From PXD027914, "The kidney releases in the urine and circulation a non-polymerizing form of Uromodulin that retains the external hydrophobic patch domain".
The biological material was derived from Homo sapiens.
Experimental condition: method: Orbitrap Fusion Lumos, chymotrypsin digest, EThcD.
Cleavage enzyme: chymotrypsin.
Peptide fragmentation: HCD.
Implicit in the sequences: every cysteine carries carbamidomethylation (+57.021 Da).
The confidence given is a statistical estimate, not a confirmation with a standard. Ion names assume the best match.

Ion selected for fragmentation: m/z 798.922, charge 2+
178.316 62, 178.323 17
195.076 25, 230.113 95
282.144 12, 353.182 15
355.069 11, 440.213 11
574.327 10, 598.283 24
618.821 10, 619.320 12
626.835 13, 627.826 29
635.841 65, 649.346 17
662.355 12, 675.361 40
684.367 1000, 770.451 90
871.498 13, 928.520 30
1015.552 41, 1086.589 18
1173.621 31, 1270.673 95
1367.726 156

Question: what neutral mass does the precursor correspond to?
The neutral mass is 1595.829 Da, from (m/z − 1.00728) × 2.

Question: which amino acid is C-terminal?
Leucine or isoleucine [L/I].

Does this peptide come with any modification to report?
No, nothing to report.

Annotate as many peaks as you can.
y7 (770.451); y8 (871.498); y9 (928.520); y10 (1015.552); y11 (1086.589); y12 (1173.621); y13 (1270.673); y13^2+ (635.841); y14 (1367.726); y14^2+ (684.367); b2 (230.113); y13-H2O^2+ (626.835); y14-H2O^2+ (675.361); internal PPS (282.144); internal PPSA (353.182); internal PPSAS (440.213)

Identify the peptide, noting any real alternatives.
TQPPSASGTPGQRVTI - 0.99

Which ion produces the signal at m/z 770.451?
The signal at m/z 770.451 corresponds to y7, namely the last 7 residues (PGQRVTI), charge 1+.

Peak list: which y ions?
y7, y8, y9, y10, y11, y12, y13 and y14.